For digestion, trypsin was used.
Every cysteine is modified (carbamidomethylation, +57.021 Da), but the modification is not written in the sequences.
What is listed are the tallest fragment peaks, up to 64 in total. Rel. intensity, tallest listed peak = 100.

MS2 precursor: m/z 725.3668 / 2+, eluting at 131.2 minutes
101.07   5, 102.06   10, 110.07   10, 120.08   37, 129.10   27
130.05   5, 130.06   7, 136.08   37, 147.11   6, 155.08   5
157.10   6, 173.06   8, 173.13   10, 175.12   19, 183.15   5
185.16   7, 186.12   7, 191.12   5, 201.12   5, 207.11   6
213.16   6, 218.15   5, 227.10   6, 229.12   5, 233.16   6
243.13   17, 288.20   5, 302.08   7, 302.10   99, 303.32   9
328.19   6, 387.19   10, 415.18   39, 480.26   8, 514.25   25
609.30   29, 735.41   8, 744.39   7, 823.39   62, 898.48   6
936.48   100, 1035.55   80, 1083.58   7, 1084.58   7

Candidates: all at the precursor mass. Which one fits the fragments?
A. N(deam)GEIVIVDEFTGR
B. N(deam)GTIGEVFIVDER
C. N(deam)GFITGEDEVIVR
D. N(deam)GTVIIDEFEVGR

It is A, N(deam)GEIVIVDEFTGR. b and y ions that find a matching peak: 10 for A, 3 for B, 2 for C and 2 for D.

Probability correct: 98%
Annotated peaks: 102.06 -> imm. E, 120.08 -> imm. F, 173.06 -> b2+, 175.12 -> y1+, 185.16 -> int. IV-CO, 213.16 -> int. IV, 243.13 -> int. EI, 302.10 -> b3+, 328.19 -> int. IVD, 387.19 -> a4+, 415.18 -> b4+, 480.26 -> y4+, 514.25 -> b5+, 609.30 -> y5+, 823.39 -> y7+, 936.48 -> y8+, 1035.55 -> y9+